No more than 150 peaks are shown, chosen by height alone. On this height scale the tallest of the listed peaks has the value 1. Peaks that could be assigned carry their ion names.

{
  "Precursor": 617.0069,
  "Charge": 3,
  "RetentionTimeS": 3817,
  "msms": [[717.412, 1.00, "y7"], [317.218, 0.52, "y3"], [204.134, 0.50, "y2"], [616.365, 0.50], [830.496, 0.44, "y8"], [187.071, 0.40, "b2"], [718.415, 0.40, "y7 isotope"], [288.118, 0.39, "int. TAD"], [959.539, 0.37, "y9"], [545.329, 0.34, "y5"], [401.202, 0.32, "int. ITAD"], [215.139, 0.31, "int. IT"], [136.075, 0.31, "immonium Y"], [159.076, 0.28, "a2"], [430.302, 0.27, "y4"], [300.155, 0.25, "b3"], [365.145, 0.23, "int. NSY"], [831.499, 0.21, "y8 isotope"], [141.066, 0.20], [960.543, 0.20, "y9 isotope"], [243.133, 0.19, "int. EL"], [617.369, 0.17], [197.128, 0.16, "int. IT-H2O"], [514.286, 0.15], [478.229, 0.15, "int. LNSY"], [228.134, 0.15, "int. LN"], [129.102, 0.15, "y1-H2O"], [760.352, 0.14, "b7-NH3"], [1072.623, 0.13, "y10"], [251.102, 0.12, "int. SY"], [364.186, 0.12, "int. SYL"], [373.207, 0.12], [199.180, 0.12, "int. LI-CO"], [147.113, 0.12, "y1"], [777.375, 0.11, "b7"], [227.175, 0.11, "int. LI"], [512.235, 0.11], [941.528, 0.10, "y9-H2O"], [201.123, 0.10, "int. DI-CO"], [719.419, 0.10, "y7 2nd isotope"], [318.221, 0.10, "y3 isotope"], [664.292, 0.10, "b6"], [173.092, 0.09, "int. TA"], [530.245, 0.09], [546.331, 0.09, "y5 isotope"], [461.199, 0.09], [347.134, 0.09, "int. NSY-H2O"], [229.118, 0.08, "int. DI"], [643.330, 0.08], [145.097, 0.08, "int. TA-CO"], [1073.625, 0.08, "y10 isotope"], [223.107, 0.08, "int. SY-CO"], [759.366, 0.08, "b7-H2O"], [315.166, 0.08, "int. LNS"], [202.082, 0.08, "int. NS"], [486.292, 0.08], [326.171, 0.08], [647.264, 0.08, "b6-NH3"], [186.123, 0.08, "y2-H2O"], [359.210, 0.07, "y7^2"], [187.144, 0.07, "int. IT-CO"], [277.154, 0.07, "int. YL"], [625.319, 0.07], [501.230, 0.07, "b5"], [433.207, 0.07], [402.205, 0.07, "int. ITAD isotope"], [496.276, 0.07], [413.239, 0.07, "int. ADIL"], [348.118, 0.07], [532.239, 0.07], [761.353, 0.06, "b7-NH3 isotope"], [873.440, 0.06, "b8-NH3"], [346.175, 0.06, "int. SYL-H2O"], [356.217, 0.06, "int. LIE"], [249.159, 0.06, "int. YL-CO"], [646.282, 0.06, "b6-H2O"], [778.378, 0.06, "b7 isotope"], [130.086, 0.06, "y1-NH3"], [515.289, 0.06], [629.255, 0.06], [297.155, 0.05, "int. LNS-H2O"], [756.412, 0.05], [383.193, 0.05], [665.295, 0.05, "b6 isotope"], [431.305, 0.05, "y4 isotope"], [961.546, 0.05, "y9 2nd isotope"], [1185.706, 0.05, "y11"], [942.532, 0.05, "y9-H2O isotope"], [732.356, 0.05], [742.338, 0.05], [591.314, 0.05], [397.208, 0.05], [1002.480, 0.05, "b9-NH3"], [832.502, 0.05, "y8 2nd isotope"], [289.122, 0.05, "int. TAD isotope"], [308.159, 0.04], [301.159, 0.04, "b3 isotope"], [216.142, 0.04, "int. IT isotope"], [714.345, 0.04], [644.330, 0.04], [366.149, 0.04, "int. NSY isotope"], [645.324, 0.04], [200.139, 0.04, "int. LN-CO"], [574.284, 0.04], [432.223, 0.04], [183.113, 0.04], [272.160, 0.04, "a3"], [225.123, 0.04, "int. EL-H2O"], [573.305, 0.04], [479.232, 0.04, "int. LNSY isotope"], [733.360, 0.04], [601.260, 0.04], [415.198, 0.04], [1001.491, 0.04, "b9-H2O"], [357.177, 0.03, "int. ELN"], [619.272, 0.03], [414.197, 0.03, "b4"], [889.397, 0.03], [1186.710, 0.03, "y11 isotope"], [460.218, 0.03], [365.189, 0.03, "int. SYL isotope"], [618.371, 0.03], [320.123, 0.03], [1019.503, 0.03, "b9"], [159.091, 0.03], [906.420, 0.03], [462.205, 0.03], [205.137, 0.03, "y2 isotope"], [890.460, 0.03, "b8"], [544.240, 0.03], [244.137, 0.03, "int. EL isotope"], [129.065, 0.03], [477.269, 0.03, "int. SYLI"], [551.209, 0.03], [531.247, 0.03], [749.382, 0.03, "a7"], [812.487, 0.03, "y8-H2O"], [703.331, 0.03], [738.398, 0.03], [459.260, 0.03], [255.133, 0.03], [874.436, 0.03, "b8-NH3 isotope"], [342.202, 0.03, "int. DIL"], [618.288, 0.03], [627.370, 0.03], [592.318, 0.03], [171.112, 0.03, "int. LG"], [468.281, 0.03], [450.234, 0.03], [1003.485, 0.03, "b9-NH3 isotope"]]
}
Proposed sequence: GELNSYLIEITADILGK [high]
Mass error: +5.8 ppm; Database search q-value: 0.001; Protein match: 6-phosphogluconate dehydrogenase, decarboxylating (gndA, F4LX84); Taxon: Tepidanaerobacter acetatoxydans; Measured neutral mass: 1847.999 Da; Termini: one end was not made by the enzyme; Order taken from the database: G1-E2, T11-A12

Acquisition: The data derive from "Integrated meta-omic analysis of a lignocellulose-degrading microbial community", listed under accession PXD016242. Conditions of this sample: organism: SEM1b microbial consortium (Ruminiclostridium thermocellum, Coprothermobacter proteolyticus, Methanothermobacter thermautotrophicus and others); material: cells from culture; medium: spruce cellulose medium; time: 18 h. Digested with trypsin. Which instrument and fragmentation? Q Exactive and HCD.